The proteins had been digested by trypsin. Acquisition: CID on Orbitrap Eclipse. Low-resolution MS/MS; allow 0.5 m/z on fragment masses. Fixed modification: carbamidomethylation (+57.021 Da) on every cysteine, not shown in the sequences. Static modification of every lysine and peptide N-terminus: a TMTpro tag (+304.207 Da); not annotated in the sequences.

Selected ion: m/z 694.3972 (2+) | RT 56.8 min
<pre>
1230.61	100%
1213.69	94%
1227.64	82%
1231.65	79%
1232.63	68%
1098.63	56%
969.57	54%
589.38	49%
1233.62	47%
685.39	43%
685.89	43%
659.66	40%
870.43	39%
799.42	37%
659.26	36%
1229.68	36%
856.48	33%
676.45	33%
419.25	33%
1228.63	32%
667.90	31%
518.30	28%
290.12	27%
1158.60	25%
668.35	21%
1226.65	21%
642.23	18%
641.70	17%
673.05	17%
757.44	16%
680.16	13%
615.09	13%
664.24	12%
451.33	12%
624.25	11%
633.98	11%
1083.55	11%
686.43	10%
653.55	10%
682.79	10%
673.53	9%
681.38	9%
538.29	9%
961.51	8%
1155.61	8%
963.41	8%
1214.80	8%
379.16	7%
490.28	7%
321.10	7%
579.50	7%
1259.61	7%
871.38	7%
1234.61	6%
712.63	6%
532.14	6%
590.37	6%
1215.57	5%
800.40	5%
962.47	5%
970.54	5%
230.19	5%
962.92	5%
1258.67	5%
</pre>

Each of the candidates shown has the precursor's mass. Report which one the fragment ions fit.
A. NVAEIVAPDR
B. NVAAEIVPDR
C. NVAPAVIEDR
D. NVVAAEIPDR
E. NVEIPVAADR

C
Matched ions (b and y): 9 for A, 9 for B, 13 for C, 7 for D and 7 for E.

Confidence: 99%
Annotation:
y2 290.12
b1 or y3 419.25
a2 490.28
b2 518.30
y4 532.14
b3 589.38
b3 isotope 590.37
b4-H2O 668.35
prec-H2O++ 685.39
b4 686.43
b5 757.44
y7 799.42
y7 isotope 800.40
b6 856.48
y8 870.43
y8 isotope 871.38
y9 969.57
y9 isotope 970.54
b8 1098.63
b9 1213.69
b9 isotope 1214.80